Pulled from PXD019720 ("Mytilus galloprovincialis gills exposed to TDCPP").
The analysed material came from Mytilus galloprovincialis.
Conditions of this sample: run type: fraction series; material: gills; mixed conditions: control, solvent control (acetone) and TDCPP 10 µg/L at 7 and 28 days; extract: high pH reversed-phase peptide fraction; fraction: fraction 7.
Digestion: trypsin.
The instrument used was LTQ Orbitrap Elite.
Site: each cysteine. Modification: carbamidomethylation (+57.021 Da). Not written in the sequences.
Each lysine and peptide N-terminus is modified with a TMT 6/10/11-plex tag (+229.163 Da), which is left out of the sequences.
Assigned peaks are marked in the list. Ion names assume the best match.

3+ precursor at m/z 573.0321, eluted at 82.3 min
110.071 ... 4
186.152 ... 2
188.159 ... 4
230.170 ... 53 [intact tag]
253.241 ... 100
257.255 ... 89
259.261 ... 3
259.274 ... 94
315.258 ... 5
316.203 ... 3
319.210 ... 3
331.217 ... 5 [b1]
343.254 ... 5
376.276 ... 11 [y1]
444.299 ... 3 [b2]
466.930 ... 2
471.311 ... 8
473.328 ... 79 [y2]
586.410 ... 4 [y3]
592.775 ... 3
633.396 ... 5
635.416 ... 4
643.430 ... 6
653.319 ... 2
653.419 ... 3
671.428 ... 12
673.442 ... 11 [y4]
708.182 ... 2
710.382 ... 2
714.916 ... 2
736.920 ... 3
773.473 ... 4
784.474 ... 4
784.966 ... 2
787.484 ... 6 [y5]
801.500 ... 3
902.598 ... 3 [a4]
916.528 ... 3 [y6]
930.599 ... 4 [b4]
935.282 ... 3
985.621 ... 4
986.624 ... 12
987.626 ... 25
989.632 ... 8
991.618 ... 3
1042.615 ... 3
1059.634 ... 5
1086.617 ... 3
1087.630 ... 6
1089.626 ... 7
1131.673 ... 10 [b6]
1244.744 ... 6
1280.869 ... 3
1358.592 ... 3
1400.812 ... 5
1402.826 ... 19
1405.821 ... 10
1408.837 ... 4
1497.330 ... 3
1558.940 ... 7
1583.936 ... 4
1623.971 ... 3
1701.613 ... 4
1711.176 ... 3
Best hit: TLKENSLPK
Probability: 99%
Other candidates: none found
Mods: only the fixed ones
Formula: C69[13C]12H140N15[15N]3O21
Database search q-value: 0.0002
Order not shown by the fragments: none